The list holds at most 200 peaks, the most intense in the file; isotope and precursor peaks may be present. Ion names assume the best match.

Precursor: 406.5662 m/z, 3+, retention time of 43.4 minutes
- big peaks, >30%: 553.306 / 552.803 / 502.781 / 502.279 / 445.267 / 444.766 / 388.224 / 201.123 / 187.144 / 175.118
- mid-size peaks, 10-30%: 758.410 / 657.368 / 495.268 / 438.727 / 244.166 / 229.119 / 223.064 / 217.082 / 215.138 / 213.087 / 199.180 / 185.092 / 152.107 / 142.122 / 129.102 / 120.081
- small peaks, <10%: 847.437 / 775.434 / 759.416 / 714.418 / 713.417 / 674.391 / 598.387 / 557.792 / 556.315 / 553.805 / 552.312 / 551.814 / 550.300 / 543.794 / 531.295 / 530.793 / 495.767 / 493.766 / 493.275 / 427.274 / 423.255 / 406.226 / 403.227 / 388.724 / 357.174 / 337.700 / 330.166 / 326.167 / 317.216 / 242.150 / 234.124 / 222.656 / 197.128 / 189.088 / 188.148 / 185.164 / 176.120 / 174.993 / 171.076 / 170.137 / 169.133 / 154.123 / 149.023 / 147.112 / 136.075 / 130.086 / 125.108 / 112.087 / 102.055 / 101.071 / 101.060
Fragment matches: 175.12 -> y1 +R, 222.66 -> y3^2 +LR, 674.39 -> y5 +TE, 337.70 -> y5^2, 775.43 -> y6 +T, 388.22 -> y6^2, 444.77 -> y7^2 +L, 502.28 -> y8^2 +D, 552.80 -> y9^2 +T, 215.14 -> b2 +LT, 330.17 -> b3 +D, 427.27 -> y3-17, 556.32 -> y4-17, 657.37 -> y5-17, 758.41 -> y6-17, 493.28 -> y8-18^2, 493.77 -> y8-17^2, 543.79 -> y9-18^2, 197.13 -> b2-18, 187.14 -> a2, 189.09 -> TD-28 internal, 201.12 -> DL-28 internal, 217.08 -> TD internal, 229.12 -> DL internal, 102.06 -> imm(E), 112.09 -> imm(R-17), 176.12 -> y1 iso1, 188.15 -> a2 iso1, 388.72 -> y6^2 iso1, 445.27 -> y7^2 iso1, 502.78 -> y8^2 iso1, 553.31 -> y9^2 iso1, 553.81 -> y9^2 iso2, 759.42 -> y6-17 iso1
Proposed peptides: {"LTDLTTELRR": "99%"}
Molecular formula: C51H92N16O18; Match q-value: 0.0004

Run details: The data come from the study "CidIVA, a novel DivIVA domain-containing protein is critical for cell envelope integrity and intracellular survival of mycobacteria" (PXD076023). The sample: organism: Mycobacterium smegmatis; material: cell lysate immunoprecipitate; treatment: anti-FLAG pull-down; time: 12 h growth. The protease here was trypsin. The measurements used orbitrap as the mass spectrometer and HCD for fragmentation.